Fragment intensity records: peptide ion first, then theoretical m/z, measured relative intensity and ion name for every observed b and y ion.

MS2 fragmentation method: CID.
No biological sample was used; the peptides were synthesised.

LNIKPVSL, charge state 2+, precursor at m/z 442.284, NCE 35
132.102 7 y1
219.134 19 y2
228.134 44 b2
318.202 28 y3
328.721 2 y6++
341.218 16 b3
376.737 100 b7++
385.742 45 y7++
415.255 11 y4
469.313 2 b4
543.350 39 y5
656.434 62 y6
665.434 24 b6
752.466 26 b7
770.477 7 y7

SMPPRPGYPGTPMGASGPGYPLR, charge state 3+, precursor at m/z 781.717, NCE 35
351.700 4 y6++
385.256 15 y3
548.319 4 y4
571.277 15 b11++
601.803 70 y12++
652.327 7 y13++
685.323 7 b13++
702.393 44 y6
723.361 4 b7
729.364 41 y15++
749.352 37 b15++
759.415 33 y7
792.869 4 b16++
821.379 30 b17++
846.447 22 y8
886.424 22 b8
887.933 15 y18++
898.416 7 b19++
917.484 7 y9
974.505 15 y10
979.948 30 b20++
1014.510 11 y20++
1063.036 100 y21++
1085.016 4 b22++
1141.546 30 b11
1202.599 15 y12

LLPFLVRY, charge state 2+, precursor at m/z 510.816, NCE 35
227.175 7 b2
397.732 100 y6++
420.279 4 b7++
437.251 2 y3
550.335 1 y4
584.381 1 b5
794.456 21 y6
839.550 3 b7

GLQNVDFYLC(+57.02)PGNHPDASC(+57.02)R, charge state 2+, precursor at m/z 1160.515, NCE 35
422.182 2 y3
493.219 23 y4
512.283 6 b5
608.246 5 y5
627.310 5 b6
705.298 54 y6
774.378 5 b7
842.357 24 y7
847.364 16 y14++
904.878 2 y15++
937.441 8 b8
949.928 1 b17++
954.412 3 y16++
956.400 5 y8
1011.433 8 y17++
1013.422 8 y9
1050.526 12 b9
1110.474 100 y10
1132.005 2 y19++
1210.556 17 b10
1270.505 55 y11
1364.630 1 b12
1383.589 25 y12
1478.673 5 b13
1546.653 23 y13
1615.732 35 b14
1693.721 28 y14
1808.748 12 y15
1827.812 14 b16
1898.849 2 b17
1907.816 2 y16
1985.881 2 b18

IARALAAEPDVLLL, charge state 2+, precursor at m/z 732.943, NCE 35
245.186 2 y2
358.270 2 y3
457.338 1 y4
525.351 3 b5
554.311 9 b11++
596.388 8 b6
610.854 29 b12++
640.882 2 y12++
667.425 100 b7
669.418 18 y6
676.401 9 y13++
796.468 18 b8
798.461 7 y7
869.498 3 y8
893.520 1 b9
940.535 2 y9
1008.547 2 b10
1107.616 8 b11
1220.700 12 b12

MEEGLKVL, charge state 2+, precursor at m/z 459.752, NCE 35
132.102 3 y1
231.170 15 y2
261.090 66 b2
329.710 1 y6++
344.670 2 b6++
359.265 24 y3
390.133 20 b3
394.232 18 y7++
447.154 4 b4
472.349 4 y4
529.371 36 y5
560.238 18 b5
658.413 100 y6
688.333 20 b6
787.402 62 b7

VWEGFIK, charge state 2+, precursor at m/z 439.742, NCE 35
286.155 42 b2
390.208 4 y6++
415.198 4 b3
464.287 13 y4
593.329 100 y5
732.372 2 b6
779.409 19 y6

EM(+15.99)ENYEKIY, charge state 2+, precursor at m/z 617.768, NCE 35
182.081 33 y1
277.085 4 b2
295.165 35 y2
406.128 4 b3
423.260 40 y3
470.689 16 b7++
520.171 4 b4
527.232 100 b8++
552.303 37 y4
553.247 11 y8++
683.234 11 b5
715.366 19 y5
812.277 26 b6
829.409 14 y6
940.372 53 b7
958.452 19 y7
1053.456 49 b8
1105.487 11 y8

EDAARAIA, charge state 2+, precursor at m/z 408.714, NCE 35
203.139 6 y2
245.077 6 b2
274.176 5 y3
286.679 5 y6++
316.114 3 b3
364.190 100 b7++
387.151 10 b4
430.277 10 y4
501.314 6 y5
572.352 8 y6
614.289 10 b6
687.378 2 y7
727.373 10 b7

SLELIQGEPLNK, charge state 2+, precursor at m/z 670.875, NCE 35
201.123 2 b2
261.156 4 y2
330.166 7 b3
374.240 1 y3
443.250 22 b4
471.293 100 y4
506.295 2 y9++
556.334 37 b5
570.817 10 y10++
600.335 13 y5
657.357 60 y6
684.393 15 b6
741.414 8 b7
785.415 57 y7
870.457 77 b8
898.499 22 y8
967.509 1 b9
1011.583 13 y9
1080.594 10 b10
1140.626 5 y10
1194.636 12 b11

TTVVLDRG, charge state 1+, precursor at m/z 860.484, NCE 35
302.171 9 b3
347.167 8 y3
401.239 12 b4
460.251 6 y4
514.324 14 b5
559.320 12 y5
629.350 8 b6
658.388 8 y6
759.436 100 y7
785.452 84 b7

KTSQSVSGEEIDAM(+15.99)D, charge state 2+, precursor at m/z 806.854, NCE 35
281.080 22 y2
352.117 15 y3
388.201 2 b8++
445.241 8 b4
467.144 22 y4
517.243 5 b10++
532.273 8 b5
573.786 5 b11++
580.228 22 y5
631.341 85 b6
666.818 18 b13++
709.271 32 y6
718.373 40 b7
740.335 60 b14++
775.394 73 b8
838.313 8 y7
895.335 27 y8
904.437 55 b9
982.367 77 y9
1033.480 25 b10
1081.435 10 y10
1146.564 100 b11
1168.467 15 y11
1261.591 40 b12
1296.526 5 y12
1332.628 32 b13
1383.558 5 y13

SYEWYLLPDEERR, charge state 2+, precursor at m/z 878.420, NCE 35
331.220 19 y2
380.145 7 b3
401.196 3 y6++
457.738 4 y7++
460.263 18 y3
514.280 8 y8++
566.225 14 b4
589.305 60 y4
595.812 9 y9++
688.852 100 y10++
704.332 5 y5
729.288 17 b5
753.373 11 y11++
791.365 1 b12++
801.385 53 y6
834.904 10 y12++
842.372 26 b6
914.469 12 y7
955.456 26 b7
1027.553 11 y8
1052.509 2 b8
1167.536 2 b9
1190.616 6 y9
1296.578 3 b10
1376.696 2 y10
1425.621 4 b11
1581.722 13 b12

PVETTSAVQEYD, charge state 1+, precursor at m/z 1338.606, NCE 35
427.219 5 b4
528.266 2 b5
554.209 3 y4
615.298 5 b6
653.278 2 y5
686.336 19 b7
724.315 1 y6
785.404 51 b8
811.347 6 y7
912.395 4 y8
913.463 36 b9
1013.442 9 y9
1042.505 83 b10
1142.485 7 y10
1205.568 100 b11
1241.553 2 y11